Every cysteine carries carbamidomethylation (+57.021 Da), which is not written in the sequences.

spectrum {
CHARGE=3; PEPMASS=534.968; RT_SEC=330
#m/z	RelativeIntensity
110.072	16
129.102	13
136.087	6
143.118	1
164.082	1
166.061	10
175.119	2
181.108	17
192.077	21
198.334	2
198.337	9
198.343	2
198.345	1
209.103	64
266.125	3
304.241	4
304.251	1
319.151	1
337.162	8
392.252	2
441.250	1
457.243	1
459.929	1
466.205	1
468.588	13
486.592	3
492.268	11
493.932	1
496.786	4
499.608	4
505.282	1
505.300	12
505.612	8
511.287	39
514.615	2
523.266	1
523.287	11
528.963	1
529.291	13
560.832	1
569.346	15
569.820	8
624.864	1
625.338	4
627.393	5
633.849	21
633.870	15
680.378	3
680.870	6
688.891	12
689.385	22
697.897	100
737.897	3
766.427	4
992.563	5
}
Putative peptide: AHQEKPERPLRGGK (almost certain, 99%)
Mods: none
Formula: C68H115N25O20
Monoisotopic mass: 1601.8750 Da
Share of listed intensity explained: 70%
Cleavages seen: 7 of 13
Organism: Homo sapiens
Measured neutral mass: 1601.882 Da
Stretches of unproven order: P6-E7, P9-K14
Interpreted peaks: Imm-H = 110.072 | y1-H2O = 129.102 | a2 = 181.108 | b2 = 209.103 | int. HQ = 266.125 | b3-H2O = 319.151 | b3 = 337.162 | y7++ = 392.252 | b4 = 466.205 | y9-NH3++ = 496.786 | y9++ = 505.300 | y13+++ = 511.287 | int. HQEK = 523.266 | precursor-H2O+++ = 528.963 | precursor-NH3+++ = 529.291 | y10-NH3++ = 560.832 | y10++ = 569.346 | y11-H2O++ = 624.864 | y6 = 627.393 | y11++ = 633.870 | y12-H2O++ = 688.891 | y12-NH3++ = 689.385 | y12++ = 697.897 | y13++ = 766.427 | y9-NH3 = 992.563

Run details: Derived from Homo sapiens. Recorded for this sample: strain: HEK293; material: cells; fraction: 03. Peptides were produced with trypsin as the protease. Fragmentation: HCD.